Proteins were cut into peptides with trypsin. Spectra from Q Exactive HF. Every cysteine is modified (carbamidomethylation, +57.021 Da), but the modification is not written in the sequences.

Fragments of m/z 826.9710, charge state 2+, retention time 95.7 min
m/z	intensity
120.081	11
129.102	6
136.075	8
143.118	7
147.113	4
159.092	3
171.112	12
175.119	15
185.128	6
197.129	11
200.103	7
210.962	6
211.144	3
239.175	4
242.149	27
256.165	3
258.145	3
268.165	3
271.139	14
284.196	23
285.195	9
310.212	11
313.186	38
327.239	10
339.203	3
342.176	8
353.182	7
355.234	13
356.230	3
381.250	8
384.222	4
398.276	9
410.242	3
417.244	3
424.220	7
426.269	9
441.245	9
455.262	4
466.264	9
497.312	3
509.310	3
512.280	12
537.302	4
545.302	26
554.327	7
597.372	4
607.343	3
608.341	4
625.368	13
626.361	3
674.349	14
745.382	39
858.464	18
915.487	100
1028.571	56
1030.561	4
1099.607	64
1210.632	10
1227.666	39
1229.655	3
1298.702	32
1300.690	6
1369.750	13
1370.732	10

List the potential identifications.
IGIAAQALGIAEGALER - 0.99

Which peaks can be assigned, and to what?
y9 = 915.487, y11 = 1099.607, y10 = 1028.571, y12 = 1227.666, y7 = 745.382, int. QAL = 313.186, y13 = 1298.702, int. GIA = 242.149, y5 = 545.302, b3 = 284.196, y8 = 858.464, y1 = 175.119, y6 = 674.349, int. AAQ = 271.139, y14 = 1369.750, b7 = 625.368, b4 = 355.234, b2 = 171.112, y12-17 = 1210.632, a4 = 327.239, b5 = 426.269, a5 = 398.276, int. AAQA = 342.176, a2 = 143.118, b6 = 554.327, int. AQ = 200.103, int. IA = 185.128, b6-17 = 537.302, int. IAAQ = 384.222, a7 = 597.372, b7-17 = 608.341, y3 = 417.244, int. IAA = 256.165